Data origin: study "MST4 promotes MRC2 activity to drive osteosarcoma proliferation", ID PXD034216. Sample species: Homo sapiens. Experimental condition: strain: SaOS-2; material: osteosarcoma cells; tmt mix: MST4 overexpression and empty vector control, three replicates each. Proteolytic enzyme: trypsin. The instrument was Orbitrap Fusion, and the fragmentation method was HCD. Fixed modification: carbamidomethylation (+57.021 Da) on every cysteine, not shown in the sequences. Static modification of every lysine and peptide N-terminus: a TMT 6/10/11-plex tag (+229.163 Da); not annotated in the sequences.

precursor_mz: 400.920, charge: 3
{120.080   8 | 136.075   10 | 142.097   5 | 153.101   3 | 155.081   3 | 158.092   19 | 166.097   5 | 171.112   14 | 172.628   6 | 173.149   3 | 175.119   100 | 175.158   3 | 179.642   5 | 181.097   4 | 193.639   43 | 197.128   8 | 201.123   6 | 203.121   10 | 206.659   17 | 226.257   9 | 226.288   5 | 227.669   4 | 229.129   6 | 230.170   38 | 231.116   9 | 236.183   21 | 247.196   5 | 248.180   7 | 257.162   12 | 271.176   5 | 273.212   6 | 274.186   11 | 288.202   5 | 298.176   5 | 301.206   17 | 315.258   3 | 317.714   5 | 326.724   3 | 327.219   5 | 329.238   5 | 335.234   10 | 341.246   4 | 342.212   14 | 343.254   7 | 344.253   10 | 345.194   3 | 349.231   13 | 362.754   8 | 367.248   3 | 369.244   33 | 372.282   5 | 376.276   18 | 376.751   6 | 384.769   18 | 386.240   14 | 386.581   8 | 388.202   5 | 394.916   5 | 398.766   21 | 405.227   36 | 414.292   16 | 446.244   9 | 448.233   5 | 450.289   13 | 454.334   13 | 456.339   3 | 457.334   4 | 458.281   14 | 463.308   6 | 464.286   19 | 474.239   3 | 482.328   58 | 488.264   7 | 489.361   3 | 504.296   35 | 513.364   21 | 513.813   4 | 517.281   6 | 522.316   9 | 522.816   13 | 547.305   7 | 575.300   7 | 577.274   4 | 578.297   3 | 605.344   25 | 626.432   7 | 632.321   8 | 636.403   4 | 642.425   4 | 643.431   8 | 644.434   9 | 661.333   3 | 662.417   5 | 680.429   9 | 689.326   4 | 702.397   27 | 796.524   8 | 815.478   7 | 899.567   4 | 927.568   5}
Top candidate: RLPTVMVR (confidence 0.99)
PTMs: only the fixed ones
Molecular formula: C50[13C]4H98N15[15N]O12S
Theoretical neutral mass: 1199.7375 Da
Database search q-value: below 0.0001
Protein: Bromodomain-containing protein 8 (BRD8, Q9H0E9)
Position in protein: 179-186
Residues the ladder does not order: none
Interpreted peaks: 175.119 y1, 482.328 b2-NH3, 193.639 b1++, 230.170 whole tag, 405.227 y3, 504.296 y4, 702.397 y6, 605.344 y5, 398.766 b5++, 158.092 y1-NH3, 464.286 b6++, 349.231 b4++, 257.162 y2-NH3, 274.186 y2, 203.121 VM-CO internal, 680.429 b4-NH3, 231.116 VM internal, 796.524 b5, 815.478 y7, 201.123 TV internal, 394.916 precursor-H2O+++, 388.202 y3-NH3, 298.176 PTV internal, 927.568 b6, 513.813 b7++, 899.567 a6